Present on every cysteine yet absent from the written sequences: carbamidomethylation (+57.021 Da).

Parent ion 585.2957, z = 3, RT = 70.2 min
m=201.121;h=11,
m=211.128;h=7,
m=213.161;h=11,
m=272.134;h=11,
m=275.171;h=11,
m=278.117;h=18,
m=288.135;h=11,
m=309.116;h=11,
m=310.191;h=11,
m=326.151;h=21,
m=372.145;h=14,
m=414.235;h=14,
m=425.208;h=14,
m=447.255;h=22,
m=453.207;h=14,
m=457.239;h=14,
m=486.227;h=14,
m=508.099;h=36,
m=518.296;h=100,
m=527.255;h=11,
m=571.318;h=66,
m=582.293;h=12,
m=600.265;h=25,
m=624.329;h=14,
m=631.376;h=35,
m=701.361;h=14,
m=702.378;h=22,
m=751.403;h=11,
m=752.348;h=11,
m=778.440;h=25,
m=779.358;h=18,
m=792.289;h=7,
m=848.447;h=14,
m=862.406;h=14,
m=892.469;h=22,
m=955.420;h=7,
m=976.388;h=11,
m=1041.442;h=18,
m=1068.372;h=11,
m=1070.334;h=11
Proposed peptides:
- EVNQEVYNFLATAGAK (fairly confident, 90%)
Mods: none; Elemental formula: C78H120N20O26; Calculated monoisotopic mass: 1752.8683 Da; Error: -1.7 ppm; Intensity explained: 35%; Cleavages seen: 7 of 15; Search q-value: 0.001
Fragment assignments:
m=201.121;h=11 "a(2)",
m=211.128;h=7 "?",
m=213.161;h=11 "?",
m=272.134;h=11 "?",
m=275.171;h=11 "y(3)",
m=278.117;h=18 "?",
m=288.135;h=11 "?",
m=309.116;h=11 "?",
m=310.191;h=11 "?",
m=326.151;h=21 "?",
m=372.145;h=14 "?",
m=414.235;h=14 "?",
m=425.208;h=14 "?",
m=447.255;h=22 "y(5)",
m=453.207;h=14 "b(4)-H2O",
m=457.239;h=14 "?",
m=486.227;h=14 "?",
m=508.099;h=36 "?",
m=518.296;h=100 "y(6)",
m=527.255;h=11 "?",
m=571.318;h=66 "?",
m=582.293;h=12 "?",
m=600.265;h=25 "b(5)",
m=624.329;h=14 "?",
m=631.376;h=35 "y(7)",
m=701.361;h=14 "?",
m=702.378;h=22 "?",
m=751.403;h=11 "?",
m=752.348;h=11 "?",
m=778.440;h=25 "y(8)",
m=779.358;h=18 "?",
m=792.289;h=7 "?",
m=848.447;h=14 "?",
m=862.406;h=14 "b(7)",
m=892.469;h=22 "?",
m=955.420;h=7 "?",
m=976.388;h=11 "?",
m=1041.442;h=18 "?",
m=1068.372;h=11 "?",
m=1070.334;h=11 "?"

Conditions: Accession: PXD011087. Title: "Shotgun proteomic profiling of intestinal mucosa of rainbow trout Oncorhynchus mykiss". The analysed material came from Oncorhynchus mykiss. Experimental condition: material: posterior intestinal mucosa; treatment: Yersinia ruckeri biotype 2 (A7959-11) bath exposure; time: 3 days post exposure; extract: FASP tryptic digest. Cleavage enzyme: trypsin. MS used: TripleTOF 5600.